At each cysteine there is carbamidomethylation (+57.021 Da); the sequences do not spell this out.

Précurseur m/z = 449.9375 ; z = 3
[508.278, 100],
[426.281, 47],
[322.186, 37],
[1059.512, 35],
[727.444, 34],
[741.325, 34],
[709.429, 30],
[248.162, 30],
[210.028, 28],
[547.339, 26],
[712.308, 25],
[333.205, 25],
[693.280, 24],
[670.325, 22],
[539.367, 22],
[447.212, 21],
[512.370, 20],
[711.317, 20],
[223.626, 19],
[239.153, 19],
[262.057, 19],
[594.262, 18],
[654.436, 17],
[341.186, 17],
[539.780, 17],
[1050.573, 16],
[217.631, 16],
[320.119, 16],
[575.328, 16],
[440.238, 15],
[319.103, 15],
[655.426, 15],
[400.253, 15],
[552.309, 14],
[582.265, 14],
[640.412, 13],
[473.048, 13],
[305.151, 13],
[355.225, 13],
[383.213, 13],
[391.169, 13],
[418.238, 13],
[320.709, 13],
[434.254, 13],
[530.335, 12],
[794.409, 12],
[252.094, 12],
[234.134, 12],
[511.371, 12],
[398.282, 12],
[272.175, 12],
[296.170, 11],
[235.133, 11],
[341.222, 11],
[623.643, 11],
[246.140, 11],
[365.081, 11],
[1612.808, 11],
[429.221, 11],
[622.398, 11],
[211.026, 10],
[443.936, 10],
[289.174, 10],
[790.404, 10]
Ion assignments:
248.162  y2
508.278  y4
426.281  b4
539.367  b5
640.412  b6
320.709  b6^2
727.444  b7
239.153  b2-17
622.398  b6-18
709.429  b7-18
355.225  b7-18^2
511.371  a5
443.936  precursor-18^3
Top hit: VRVALTSIPYTK
Estimated probability: 99%
Lower-ranked matches: none close
Modifications: none | Molecular formula: C62H106N16O17 | Calculated mass: 1346.7922 Da | Precursor mass error: -1.1 ppm | Intensity explained: 30% | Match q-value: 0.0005 | From protein: Small ribosomal subunit protein uS8m (MRPS8, Q03799) | Protein positions: 19-30 | Protein's organism: Saccharomyces cerevisiae | Measured neutral mass: 1346.791 Da

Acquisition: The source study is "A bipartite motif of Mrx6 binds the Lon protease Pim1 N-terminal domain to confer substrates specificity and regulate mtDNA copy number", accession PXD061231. The biological material was derived from Saccharomyces cerevisiae. Recorded for this sample: material: mitochondria. Digest: trypsin. The instrument used was impact II. The peak lists were processed by MaxQuant, which moves fragments of known charge to their 1+ m/z.